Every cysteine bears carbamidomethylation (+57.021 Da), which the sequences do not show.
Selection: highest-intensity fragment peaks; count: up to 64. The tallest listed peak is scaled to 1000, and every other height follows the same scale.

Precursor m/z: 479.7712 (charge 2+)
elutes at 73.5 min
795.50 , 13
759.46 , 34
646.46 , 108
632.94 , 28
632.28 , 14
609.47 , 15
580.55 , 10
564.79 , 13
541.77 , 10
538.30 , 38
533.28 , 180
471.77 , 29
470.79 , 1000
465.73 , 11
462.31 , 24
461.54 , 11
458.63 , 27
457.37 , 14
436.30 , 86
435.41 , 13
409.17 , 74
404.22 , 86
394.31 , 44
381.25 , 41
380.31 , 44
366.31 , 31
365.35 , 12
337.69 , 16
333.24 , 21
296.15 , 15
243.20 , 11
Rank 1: QALLEAWK, 99%
Precursor error: -0.5 ppm
Matched intensity: 76%
Cleavages seen: 5 of 7
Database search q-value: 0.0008
Order not shown by the fragments: Q1-A2, W7-K8
Fragment annotation:
  470.79 precursor-H2O²⁺
  533.28 y4
  646.46 y5
  404.22 y3
  409.17 b4-NH3
  380.31 y6²⁺
  538.30 b5-NH3
  759.46 y6
  333.24 y2

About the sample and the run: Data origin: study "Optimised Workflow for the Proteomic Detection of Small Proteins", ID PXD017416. The sample is from Bacillus subtilis subsp. subtilis str. 168. Cleaved with trypsin. Dissociation method: CID. Low-resolution MS/MS; allow 0.5 m/z on fragment masses.